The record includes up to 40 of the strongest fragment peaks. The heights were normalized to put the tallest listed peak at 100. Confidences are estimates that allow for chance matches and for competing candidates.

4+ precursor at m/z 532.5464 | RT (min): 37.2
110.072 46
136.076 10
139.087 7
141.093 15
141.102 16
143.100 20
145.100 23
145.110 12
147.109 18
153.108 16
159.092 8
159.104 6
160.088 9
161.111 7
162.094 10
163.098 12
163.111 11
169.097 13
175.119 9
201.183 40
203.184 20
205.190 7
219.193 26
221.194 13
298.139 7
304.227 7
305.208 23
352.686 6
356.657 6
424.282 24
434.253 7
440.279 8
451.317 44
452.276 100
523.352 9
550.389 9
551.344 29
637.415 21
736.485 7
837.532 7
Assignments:
mz,ion
451.317,y1
550.389,y2
637.415,y3
736.485,y4
837.532,y5
452.276,b1
551.344,b2
424.282,a1
523.352,a2
141.102,internal PA-CO
169.097,internal PA
298.139,internal PAE
110.072,imm. H
Best candidate: (+304.21)-FVPAEM(+15.99)GTHTVSVK(+304.21) (0.98)
Bond coverage: 7 of 13; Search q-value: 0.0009; Protein: Filamin-A (FLNA, P21333); Organism: Homo sapiens; Precursor neutral mass: 2126.156 Da

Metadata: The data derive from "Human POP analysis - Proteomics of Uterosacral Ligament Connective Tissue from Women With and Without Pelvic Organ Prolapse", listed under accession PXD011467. Sample source (organism): Homo sapiens. Conditions of this sample: material: uterosacral ligament connective tissue. Proteins were subjected to digestion with trypsin. The peptides were measured on Q Exactive.